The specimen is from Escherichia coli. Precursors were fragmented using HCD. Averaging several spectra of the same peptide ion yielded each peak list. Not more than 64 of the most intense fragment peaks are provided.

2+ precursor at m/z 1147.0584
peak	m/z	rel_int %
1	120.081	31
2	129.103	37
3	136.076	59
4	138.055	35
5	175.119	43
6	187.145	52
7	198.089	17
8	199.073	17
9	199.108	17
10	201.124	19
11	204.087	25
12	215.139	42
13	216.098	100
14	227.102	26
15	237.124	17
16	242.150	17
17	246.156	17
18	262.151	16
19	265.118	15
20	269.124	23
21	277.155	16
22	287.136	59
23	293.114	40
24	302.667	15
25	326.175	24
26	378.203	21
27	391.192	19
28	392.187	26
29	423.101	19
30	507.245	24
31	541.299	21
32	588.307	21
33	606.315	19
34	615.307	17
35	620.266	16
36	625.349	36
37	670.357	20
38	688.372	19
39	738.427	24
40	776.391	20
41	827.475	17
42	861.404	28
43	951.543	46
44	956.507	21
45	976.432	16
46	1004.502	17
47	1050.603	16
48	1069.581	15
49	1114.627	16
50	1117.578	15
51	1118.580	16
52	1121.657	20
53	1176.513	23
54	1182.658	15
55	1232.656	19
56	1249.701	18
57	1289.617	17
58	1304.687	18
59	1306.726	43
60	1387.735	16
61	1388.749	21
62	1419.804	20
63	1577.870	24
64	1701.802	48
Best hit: ANDDLLNSFWLLDSEKGEAR [90%]
PTMs: none; Formula: C100H153N27O35; Calculated monoisotopic mass: 2292.1022 Da; Explained intensity: 11%; Cleavages seen: 5 of 19; Protein: Autonomous glycyl radical cofactor (grcA, P68066)
Identified fragments: {"175.119": "y1", "246.156": "y2", "776.391": "y7", "1004.502": "y9", "1117.578": "y10", "1289.617": "b11", "120.081": "immonium F", "1118.580": "y10 M+1"}